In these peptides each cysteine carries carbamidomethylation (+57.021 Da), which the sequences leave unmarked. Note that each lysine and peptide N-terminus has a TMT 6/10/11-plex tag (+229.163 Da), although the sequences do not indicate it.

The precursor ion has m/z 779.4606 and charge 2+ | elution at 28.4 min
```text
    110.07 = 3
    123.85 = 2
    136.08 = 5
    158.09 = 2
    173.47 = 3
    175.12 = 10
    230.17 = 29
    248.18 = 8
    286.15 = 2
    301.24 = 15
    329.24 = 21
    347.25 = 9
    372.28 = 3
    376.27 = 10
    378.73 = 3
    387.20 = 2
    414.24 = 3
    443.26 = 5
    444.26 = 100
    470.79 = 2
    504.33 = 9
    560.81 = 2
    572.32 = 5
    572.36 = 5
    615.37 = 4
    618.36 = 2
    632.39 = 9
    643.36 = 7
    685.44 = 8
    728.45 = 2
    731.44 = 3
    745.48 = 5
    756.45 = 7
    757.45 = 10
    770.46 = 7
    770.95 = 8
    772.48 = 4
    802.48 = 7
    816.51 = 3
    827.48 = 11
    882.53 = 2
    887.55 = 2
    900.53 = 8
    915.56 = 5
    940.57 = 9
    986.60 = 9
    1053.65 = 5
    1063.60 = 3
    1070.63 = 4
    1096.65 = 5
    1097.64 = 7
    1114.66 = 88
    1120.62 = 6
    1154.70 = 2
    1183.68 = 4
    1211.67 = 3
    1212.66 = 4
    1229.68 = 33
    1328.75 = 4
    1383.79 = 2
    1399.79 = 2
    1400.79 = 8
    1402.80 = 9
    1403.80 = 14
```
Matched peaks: y1 +R = 175.12, y6 = 618.36, y7 +L = 731.44, y8 +A = 802.48, y9 +I = 915.56, y10 +A = 986.60, y11 +Q = 1114.66, y12 +N[+0.9840] = 1229.68, b1 +V = 329.24, b2 +N[+0.9840] = 444.26, b3 +Q = 572.32, b4 +A = 643.36, b5 +I = 756.45, b6 +A = 827.48, b7 +L = 940.57, b8 +L = 1053.65, b9 +T = 1154.70, b12 +TGA = 1383.79, y1-NH3 = 158.09, y3-NH3 = 286.15, y4-NH3 = 387.20, y11-H2O = 1096.65, y11-NH3 = 1097.64, y12-H2O = 1211.67, y12-NH3 = 1212.66, a1 = 301.24, a4 = 615.37, a5 = 728.45, prec-H2O²⁺ = 770.46, prec-NH3²⁺ = 770.95, intact tag = 230.17
Top candidate: VN[+0.9840]QAIALLTTGAR
Confidence: near certain, 99%
Modifications: deamidation on N2 | Theoretical neutral mass: 1556.9089 Da | Error: -1.4 ppm | Explained intensity: 70% | Source protein: 40S ribosomal protein s5-like protein (CTHT_0015350, G0S1Z0) | Protein's organism: Chaetomium thermophilum | Measured neutral mass: 1556.907 Da | Order not shown by the fragments: T10-A12

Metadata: The sample was prepared from Thermochaetoides thermophila. Sample details: strain: CGMCC 3.17990; material: mycelium; medium: CCM medium; time: 3 days growth; temperature: 30, 50 and 55 °C mixed in one TMT set; fraction: 18. The proteins had been digested by trypsin. The measurements used Q Exactive Plus as the mass spectrometer and HCD for fragmentation.